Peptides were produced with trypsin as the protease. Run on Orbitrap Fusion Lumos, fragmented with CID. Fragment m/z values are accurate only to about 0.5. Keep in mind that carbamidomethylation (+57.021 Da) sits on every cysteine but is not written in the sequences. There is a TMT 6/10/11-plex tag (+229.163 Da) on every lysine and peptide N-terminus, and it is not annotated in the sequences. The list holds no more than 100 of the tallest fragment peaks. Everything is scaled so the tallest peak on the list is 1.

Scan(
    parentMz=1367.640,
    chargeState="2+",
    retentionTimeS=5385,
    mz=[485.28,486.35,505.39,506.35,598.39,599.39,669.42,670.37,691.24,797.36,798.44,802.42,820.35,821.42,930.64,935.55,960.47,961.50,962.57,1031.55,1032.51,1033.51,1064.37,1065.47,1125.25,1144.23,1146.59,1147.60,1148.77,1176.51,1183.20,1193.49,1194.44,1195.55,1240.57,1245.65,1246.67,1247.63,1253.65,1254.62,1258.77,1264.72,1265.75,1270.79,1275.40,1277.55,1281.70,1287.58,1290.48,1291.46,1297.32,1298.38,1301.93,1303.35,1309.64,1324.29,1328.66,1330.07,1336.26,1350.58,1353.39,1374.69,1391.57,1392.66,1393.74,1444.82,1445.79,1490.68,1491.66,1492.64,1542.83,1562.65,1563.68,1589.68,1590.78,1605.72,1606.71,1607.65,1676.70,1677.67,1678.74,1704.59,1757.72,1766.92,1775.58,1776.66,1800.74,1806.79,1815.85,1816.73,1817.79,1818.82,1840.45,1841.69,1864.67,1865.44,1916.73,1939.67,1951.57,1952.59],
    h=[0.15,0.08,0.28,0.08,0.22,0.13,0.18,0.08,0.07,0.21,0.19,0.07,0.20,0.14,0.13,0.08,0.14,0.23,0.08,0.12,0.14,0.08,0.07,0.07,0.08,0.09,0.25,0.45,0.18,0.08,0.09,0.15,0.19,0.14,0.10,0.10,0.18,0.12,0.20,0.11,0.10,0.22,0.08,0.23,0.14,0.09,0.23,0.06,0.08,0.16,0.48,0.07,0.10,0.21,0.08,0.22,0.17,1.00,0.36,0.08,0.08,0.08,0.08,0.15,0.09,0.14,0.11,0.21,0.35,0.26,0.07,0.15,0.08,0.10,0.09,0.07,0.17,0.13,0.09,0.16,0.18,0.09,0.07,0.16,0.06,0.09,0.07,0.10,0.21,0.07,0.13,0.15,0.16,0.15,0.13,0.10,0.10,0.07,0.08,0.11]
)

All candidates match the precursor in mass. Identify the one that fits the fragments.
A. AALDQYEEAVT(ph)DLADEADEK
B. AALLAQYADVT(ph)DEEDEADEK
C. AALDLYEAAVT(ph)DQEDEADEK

B (AALLAQYADVT(ph)DEEDEADEK).

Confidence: 0.99
Explained peaks:
b3: 485.28
y2: 505.39
y2 isotope: 506.35
b4: 598.39
b5: 669.42
b5 isotope: 670.37
y4: 691.24
b6: 797.36
y5-H2O: 802.42
y5: 820.35
y6: 935.55
b7: 960.47
b8: 1031.55
y7: 1064.37
b9: 1146.59
y8-NH3: 1176.51
y8: 1193.49
b10: 1245.65
y9-H2O: 1290.48
y9-NH3: 1291.46
b11-H3PO4: 1328.66
y10-H3PO4: 1391.57
y11-H3PO4: 1490.68
y12-H3PO4: 1605.72
y13-H3PO4: 1676.70
y13-NH3: 1757.72